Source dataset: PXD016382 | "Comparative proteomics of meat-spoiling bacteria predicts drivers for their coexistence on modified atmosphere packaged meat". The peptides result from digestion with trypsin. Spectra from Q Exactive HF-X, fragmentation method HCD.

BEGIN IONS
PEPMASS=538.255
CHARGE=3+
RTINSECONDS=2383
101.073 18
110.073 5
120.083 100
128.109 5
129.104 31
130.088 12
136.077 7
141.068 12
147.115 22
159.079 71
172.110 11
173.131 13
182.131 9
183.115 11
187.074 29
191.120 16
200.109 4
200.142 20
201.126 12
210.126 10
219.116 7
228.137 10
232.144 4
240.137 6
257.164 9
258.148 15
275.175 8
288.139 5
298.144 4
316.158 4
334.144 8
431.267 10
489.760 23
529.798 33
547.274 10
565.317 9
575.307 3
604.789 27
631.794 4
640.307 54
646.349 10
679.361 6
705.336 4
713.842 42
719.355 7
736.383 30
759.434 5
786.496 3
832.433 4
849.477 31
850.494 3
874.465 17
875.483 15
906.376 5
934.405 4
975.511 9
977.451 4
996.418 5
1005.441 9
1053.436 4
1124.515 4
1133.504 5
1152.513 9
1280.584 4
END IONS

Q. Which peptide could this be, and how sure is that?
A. DAFADDERFDGVQK
Probability correct: 0.99
Close rivals: none in contention

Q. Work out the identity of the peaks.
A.
imm(Q): 101.073
imm(F): 120.083
y1-H2O+: 129.104
y1-NH3+: 130.088
y1+: 147.115
a2+: 159.079
b2+: 187.074
int(AF-CO): 191.120
int(VQ-CO): 200.142
int(AF): 219.116
int(VQ): 228.137
y2-H2O+: 257.164
y2-NH3+: 258.148
y2+: 275.175
b3+: 334.144
y4+: 431.267
y8++: 489.760
y9++: 547.274
y10++: 604.789
y11-NH3++: 631.794
y11++: 640.307
y12++: 713.842
Likely co-fragmented peptide: VTDLAEEVAK [z=2] - b2+ 201.126, y5+ 575.307, y6+ 646.349, y7+ 759.434, y8+ 874.465, y9+ 975.511